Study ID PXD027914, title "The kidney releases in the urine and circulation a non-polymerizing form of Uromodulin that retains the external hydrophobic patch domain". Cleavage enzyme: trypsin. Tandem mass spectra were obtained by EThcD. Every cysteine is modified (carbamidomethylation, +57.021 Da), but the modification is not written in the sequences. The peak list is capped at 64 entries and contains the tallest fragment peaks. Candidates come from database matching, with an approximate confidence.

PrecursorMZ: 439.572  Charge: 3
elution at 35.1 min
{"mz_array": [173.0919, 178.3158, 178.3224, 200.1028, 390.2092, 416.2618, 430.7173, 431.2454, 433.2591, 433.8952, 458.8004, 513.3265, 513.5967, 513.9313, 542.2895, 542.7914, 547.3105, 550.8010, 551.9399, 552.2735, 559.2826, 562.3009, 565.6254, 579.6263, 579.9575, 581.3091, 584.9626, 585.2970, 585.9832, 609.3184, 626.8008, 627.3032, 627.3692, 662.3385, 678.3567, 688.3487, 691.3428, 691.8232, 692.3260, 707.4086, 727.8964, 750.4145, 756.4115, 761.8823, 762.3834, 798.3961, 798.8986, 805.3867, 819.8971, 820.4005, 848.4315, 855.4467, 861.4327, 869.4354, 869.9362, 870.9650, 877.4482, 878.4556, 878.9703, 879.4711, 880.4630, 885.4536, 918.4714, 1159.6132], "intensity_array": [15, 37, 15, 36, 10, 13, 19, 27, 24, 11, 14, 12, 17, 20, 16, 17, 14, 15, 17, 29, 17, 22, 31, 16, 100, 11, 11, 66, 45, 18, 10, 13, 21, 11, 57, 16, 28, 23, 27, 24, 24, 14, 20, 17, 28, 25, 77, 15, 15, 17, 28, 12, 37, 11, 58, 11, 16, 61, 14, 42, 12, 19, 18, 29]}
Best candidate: VGMKEENIQLR - confident
PTMs: none | Formula: C55H97N17O18S | Calculated monoisotopic mass: 1315.6918 Da | Intensity explained: 16% | Cleavages seen: 7 of 10 | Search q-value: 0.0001 | Precursor neutral mass: 1315.694 Da | Residues whose order the peaks leave open: G2-K4, Q9-L10
Peak assignments: y3 (416.2618), y10++ (609.3184), z4 (513.3265), z5 (627.3692), z6 (756.4115), z7 (885.4536), c4 (433.2591), c5 (562.3009), c6 (691.3428), c7 (805.3867), c8 (918.4714), c10 (1159.6132), parent-NH3+++ (433.8952)